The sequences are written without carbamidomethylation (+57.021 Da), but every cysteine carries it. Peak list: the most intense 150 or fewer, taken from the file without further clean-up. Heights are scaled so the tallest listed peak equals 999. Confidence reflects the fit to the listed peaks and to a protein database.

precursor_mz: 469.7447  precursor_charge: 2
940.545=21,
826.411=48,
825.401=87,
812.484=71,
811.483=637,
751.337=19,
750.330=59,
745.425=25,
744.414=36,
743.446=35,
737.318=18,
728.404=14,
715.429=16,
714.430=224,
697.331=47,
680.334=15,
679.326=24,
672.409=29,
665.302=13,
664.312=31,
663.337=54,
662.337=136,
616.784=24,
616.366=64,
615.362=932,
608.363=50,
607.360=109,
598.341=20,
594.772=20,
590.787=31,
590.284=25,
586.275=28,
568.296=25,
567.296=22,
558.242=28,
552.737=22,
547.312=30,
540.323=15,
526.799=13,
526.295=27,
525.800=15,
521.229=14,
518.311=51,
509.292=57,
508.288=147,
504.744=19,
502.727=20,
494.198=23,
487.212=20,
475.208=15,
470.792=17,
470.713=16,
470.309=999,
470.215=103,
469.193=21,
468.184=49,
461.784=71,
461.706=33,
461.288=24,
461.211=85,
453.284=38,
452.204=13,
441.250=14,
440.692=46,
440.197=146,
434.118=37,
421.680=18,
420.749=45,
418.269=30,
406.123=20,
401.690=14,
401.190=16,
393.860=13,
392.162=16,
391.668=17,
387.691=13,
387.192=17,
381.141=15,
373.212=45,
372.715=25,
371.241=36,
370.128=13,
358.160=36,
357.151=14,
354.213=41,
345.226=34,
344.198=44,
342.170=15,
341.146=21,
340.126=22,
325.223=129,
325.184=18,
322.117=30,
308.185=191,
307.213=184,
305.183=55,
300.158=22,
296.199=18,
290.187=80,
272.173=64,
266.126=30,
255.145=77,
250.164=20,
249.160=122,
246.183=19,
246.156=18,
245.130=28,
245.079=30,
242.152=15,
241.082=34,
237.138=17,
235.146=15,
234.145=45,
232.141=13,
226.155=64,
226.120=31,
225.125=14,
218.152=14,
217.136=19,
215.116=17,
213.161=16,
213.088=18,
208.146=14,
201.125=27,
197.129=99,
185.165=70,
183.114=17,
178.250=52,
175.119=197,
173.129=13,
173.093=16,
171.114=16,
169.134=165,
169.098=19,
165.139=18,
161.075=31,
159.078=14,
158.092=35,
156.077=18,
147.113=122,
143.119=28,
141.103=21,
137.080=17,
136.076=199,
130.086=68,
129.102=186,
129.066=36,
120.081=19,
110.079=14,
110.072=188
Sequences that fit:
  IYDEIASK	0.90
Mods: none
Formula: C42H67N9O15
Error: -0.9 ppm
Bond coverage: 7 of 7
Protein match: AAA+ ATPase domain-containing protein (Moth_0638, Q2RKS3)
What each peak is:
129.102 y1-H2O
130.086 y1-NH3
136.076 imm(Y)
137.080 imm(Y)+i
147.113 y1
201.125 y4-NH3^2
234.145 y2
235.146 y2+i
249.160 a2
250.164 a2+i
305.183 y3
418.269 y4
521.229 b4
547.312 y5
662.337 y6
663.337 y6+i
825.401 y7
826.411 y7+i
Further peaks fit a co-eluting peptide: KPVPFVPR (2+), giving y1 175.119, b2 226.155, y2 272.173, b3 325.223, y3 371.241, y4 518.311, y5 615.362, y6 714.430, y7 811.483

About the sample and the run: The sample was sourced from Moorella thermoacetica ATCC 39073. The sample: strain: ATCC 39073. Cleavage enzyme: trypsin. Instrument: Orbitrap Fusion Lumos (fragmentation by HCD).